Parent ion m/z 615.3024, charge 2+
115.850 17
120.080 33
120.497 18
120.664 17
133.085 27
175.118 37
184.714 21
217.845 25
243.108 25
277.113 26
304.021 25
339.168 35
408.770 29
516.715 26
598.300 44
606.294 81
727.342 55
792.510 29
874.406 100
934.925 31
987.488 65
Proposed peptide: QNIFEFFER, 0.99
Elemental formula: C58H80N14O16
Calculated monoisotopic mass: 1228.5877 Da
Mass error: +2.1 ppm
Bonds covered: 5 of 8
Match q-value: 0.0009
Protein's organism: Homo sapiens
Assignments: 874.406: y6; 606.294: p-H2O++; 987.488: y7; 727.342: y5; 598.300: y4; 175.118: y1; 339.168: b3-NH3; 120.080: imm. F; 243.108: b2

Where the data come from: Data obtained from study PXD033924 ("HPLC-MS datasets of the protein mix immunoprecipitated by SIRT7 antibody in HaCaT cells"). Organism(s): Homo sapiens. The digest was prepared with trypsin. Fragment spectra were generated by HCD and measured on Orbitrap Fusion.